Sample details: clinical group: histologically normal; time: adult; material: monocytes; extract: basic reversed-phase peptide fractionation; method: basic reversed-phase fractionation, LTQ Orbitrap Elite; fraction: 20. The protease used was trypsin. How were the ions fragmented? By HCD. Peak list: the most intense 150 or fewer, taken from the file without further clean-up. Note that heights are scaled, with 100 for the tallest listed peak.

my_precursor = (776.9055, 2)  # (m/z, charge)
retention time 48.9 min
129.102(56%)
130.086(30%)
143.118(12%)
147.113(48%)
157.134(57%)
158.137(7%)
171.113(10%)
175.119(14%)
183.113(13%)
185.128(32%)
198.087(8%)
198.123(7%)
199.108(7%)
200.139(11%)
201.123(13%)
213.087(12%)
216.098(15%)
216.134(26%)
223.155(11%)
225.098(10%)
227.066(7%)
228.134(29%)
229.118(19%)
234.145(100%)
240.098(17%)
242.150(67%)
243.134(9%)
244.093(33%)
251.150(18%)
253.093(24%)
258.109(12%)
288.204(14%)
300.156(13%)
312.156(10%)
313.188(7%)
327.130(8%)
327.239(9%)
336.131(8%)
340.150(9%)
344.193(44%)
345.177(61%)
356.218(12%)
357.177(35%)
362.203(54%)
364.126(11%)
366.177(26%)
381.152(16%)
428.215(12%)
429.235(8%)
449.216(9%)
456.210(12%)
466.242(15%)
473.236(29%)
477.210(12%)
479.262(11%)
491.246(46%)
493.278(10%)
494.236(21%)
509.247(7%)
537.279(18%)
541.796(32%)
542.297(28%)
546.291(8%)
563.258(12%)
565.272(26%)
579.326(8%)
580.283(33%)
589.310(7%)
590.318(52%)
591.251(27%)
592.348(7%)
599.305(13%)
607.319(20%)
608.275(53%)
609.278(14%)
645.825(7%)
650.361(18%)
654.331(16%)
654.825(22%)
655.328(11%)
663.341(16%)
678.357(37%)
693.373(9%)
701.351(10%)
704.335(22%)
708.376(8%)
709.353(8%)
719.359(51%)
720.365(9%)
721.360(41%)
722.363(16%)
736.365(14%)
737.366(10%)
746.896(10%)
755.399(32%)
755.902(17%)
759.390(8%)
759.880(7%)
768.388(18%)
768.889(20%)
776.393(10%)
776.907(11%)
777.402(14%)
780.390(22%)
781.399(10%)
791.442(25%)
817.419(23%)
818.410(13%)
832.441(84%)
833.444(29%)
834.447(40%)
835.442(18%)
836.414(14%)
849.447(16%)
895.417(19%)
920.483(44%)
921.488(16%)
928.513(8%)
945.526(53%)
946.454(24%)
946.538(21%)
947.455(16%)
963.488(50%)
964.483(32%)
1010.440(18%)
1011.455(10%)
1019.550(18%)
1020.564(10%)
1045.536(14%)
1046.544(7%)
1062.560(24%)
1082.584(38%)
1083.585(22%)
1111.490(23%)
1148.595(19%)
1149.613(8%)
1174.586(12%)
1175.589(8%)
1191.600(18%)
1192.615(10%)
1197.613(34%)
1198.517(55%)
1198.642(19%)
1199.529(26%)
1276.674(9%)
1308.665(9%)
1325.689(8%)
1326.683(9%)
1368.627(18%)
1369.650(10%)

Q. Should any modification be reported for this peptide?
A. Modified: yes (carbamylation on the N-terminus).

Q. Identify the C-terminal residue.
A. Residue: lysine (K).

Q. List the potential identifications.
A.
- [Carbamyl]-AIQDHLLEVEQSK (secure, 99%)

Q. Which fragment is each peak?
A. 147.113 y1, 234.145 y2, 362.203 y3, 491.246 y4, 590.318 y5, 719.359 y6, 832.441 y7, 945.526 y8, 1082.584 y9, 541.796 y9++, 1197.613 y10, 599.305 y10++, 663.341 y11++, 228.134 b2, 608.275 b5, 721.360 b6, 834.447 b7, 963.488 b8, 1062.560 b9, 1191.600 b10, 129.102 y1-H2O, 130.086 y1-NH3, 216.134 y2-H2O, 344.193 y3-H2O, 345.177 y3-NH3, 473.236 y4-H2O, 701.351 y6-H2O, 654.331 y11-H2O++, 654.825 y11-NH3++, 591.251 b5-NH3, 704.335 b6-NH3, 817.419 b7-NH3, 946.454 b8-NH3, 1045.536 b9-NH3, 200.139 a2, 580.283 a5, 768.388 parent-NH3++, 776.907 parent++, 198.087 QS-H2O internal, 201.123 EV-CO internal, 216.098 QS internal, 223.155 HL-CO internal, 225.098 DH-CO internal, 229.118 EV internal, 240.098 EQ-H2O internal, 242.150 IQ internal, 243.134 LE internal, 244.093 QD internal, 251.150 HL internal, 253.093 DH internal, 258.109 EQ internal, 356.218 LLE internal, 357.177 IQD internal, 366.177 DHL internal, 381.152 QDH internal, 479.262 DHLL internal, 493.278 HLLE internal, 494.236 IQDH internal, 542.297 y9++ isotope, 609.278 b5 isotope, 655.328 y11-NH3++ isotope, 720.365 y6 isotope, 722.363 b6 isotope, 768.889 parent-NH3++ isotope, 777.402 parent++ isotope, 833.444 y7 isotope, 947.455 b8-NH3 isotope, 964.483 b8 isotope, 1046.544 b9-NH3 isotope, 1083.585 y9 isotope

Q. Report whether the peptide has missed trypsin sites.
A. No site was missed.